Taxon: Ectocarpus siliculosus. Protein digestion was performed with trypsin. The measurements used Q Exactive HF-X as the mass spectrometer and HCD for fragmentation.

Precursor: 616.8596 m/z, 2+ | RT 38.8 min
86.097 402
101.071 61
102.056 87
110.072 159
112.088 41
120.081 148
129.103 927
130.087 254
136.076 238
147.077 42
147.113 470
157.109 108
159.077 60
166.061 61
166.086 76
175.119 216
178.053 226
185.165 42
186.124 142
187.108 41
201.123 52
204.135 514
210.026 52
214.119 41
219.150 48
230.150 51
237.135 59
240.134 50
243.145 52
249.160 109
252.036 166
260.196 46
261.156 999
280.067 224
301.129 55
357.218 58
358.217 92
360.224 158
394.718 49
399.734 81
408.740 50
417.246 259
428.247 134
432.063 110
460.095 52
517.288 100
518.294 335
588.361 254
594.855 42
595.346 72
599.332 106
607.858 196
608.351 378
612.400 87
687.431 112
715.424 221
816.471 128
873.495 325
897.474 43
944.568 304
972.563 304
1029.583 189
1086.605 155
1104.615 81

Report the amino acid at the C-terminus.
That is lysine (K).

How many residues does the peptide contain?
Peptide length = 12 residues.

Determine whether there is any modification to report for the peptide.
No, there is none to report.

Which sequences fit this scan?
RFVNVVTGVGGK (firm, 99%)

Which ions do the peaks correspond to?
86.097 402 ?
101.071 61 ?
102.056 87 ?
110.072 159 ?
112.088 41 R-NH3 immonium
120.081 148 F immonium
129.103 927 y(1)-H2O
130.087 254 y(1)-NH3
136.076 238 ?
147.077 42 ?
147.113 470 y(1)
157.109 108 ?
159.077 60 int(TG)
166.061 61 ?
166.086 76 ?
175.119 216 ?
178.053 226 ?
185.165 42 ?
186.124 142 y(2)-H2O
187.108 41 y(2)-NH3
201.123 52 int(VT)
204.135 514 y(2)
210.026 52 ?
214.119 41 int(VN)
219.150 48 ?
230.150 51 ?
237.135 59 ?
240.134 50 ?
243.145 52 y(3)-H2O
249.160 109 ?
252.036 166 ?
260.196 46 ?
261.156 999 y(3)
280.067 224 ?
301.129 55 ?
357.218 58 ?
358.217 92 b(6)++
360.224 158 y(4)
394.718 49 ?
399.734 81 b(7)-H2O++
408.740 50 b(7)++
417.246 259 y(5)
428.247 134 b(8)-H2O++
432.063 110 ?
460.095 52 ?
517.288 100 b(4)
518.294 335 y(6)
588.361 254 ?
594.855 42 ?
595.346 72 ?
599.332 106 b(5)-NH3
607.858 196 prec-H2O++
608.351 378 prec-NH3++
612.400 87 ?
687.431 112 a(6)
715.424 221 b(6)
816.471 128 b(7)
873.495 325 b(8)
897.474 43 ?
944.568 304 a(9)
972.563 304 b(9)
1029.583 189 b(10)
1086.605 155 b(11)
1104.615 81 ?

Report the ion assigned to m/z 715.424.
Assignment for m/z 715.424: b(6), i.e. the first 6 residues (RFVNVV), charge 1+.

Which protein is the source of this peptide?
40S ribosomal protein S30 (Esi_0158_0028, D8LG80), residues 43 to 54.

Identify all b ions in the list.
b4, b6, b7, b8, b9, b10 and b11.

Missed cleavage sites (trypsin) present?
Cleavage did not occur after R1; the total is 1.